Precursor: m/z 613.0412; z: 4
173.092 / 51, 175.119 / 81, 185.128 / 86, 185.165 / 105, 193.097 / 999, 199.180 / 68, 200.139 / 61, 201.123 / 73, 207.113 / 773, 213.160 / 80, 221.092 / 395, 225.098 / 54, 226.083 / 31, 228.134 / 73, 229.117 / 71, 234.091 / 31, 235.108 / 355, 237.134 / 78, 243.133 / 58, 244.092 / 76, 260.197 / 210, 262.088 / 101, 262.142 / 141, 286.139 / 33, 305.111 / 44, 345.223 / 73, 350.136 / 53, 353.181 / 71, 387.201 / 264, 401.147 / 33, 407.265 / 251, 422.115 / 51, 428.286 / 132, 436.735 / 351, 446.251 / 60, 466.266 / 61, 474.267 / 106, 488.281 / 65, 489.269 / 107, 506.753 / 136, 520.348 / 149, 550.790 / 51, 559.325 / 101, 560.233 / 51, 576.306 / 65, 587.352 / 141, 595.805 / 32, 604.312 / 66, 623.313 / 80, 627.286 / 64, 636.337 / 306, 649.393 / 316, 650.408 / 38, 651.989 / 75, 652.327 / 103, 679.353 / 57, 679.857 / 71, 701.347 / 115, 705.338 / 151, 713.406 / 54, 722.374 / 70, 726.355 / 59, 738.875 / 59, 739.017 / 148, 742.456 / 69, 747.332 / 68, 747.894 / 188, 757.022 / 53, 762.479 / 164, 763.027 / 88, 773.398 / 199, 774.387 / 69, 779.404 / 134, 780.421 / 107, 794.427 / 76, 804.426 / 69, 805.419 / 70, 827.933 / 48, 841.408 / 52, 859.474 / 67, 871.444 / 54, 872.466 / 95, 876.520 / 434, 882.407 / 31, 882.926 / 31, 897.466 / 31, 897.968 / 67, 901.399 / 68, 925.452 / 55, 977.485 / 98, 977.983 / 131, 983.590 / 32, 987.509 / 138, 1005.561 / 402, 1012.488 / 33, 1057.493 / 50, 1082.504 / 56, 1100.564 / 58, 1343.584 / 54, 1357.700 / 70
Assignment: YATC[Carbamidomethyl]C[Carbamidomethyl]WLHSGLLDVHFNIDK
Confidence: confident, 99%
Alternative assignments: none
Modifications: carbamidomethylation on C4 and carbamidomethylation on C5
Chemical formula: C110H161N29O31S2
Error: +0.1 ppm
Matched intensity: 35%
Backbone bonds with an ion: 14 of 19
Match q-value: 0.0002
From protein: Uncharacterized protein (PSYICH_LOCUS7881, A0A9P0G9J8)
Fragment assignments:
262.14 y2+
489.27 y4+
636.34 y5+
773.40 y6+
387.20 y6++
872.47 y7+
436.74 y7++
987.51 y8+
1100.56 y9+
550.79 y9++
1357.70 y12+
679.35 y12++
747.89 y13++
804.43 y14++
897.47 y15++
977.49 y16++
651.99 y16+++
1057.49 y17++
705.34 y17+++
739.02 y18+++
235.11 b2+
738.88 y13-H2O++
207.11 a2+
422.12 internal TC[Carbamidomethyl]C[Carbamidomethyl]
652.33 y16+++ iso1
679.86 y12++ iso1
977.98 y16++ iso1

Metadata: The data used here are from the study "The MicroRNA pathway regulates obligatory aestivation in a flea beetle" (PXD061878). Sample species: Psylliodes chrysocephalus. Sample conditions: material: whole body, adult females (pool of 4). Cleavage enzyme: trypsin. Recorded with HCD fragmentation (instrument: Q Exactive).